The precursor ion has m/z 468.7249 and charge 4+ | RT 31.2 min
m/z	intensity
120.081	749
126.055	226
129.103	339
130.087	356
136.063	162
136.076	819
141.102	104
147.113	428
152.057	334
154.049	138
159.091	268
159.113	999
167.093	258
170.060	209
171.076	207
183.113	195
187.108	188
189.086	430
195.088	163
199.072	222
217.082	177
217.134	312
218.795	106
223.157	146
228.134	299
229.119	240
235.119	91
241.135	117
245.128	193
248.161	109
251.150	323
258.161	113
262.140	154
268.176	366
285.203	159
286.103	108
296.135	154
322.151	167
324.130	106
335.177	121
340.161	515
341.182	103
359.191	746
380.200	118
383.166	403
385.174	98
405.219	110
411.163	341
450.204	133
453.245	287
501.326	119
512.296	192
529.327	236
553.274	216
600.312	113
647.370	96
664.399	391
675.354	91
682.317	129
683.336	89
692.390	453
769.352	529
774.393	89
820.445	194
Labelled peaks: {"Imm-F": 120.081, "y1-H2O+": 129.103, "y1-NH3+": 130.087, "y1+": 147.113, "y2+": 262.140, "b3-H2O+": 322.151, "int EGH": 324.130, "b3+": 340.161, "y3-H2O+": 341.182, "y3+": 359.191, "y7++": 385.174, "int SEGH": 411.163, "b4+": 453.245, "y5+": 553.274, "b5+": 600.312, "y6+": 682.317, "y7+": 769.352}
Call: TTHLFTSESVSEGHPDK [very strong, 99%]
PTMs: none
Molecular formula: C80H122N22O30
Theoretical neutral mass: 1870.8697 Da
Precursor error: +0.4 ppm
Matched intensity: 33%
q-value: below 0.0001
Organism: Proteus mirabilis
Measured neutral mass: 1870.870 Da
Residues the ladder does not order: T1-H3, T6-V10, G13-H14

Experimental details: Species in the dataset: Candida albicans and Proteus mirabilis HI4320. Experimental condition: strain: HI4320; medium: KBM cell culture medium; treatment: none (unconditioned medium); time: 5 h. Peptides were generated by digestion with trypsin. Spectra were acquired on Q Exactive HF.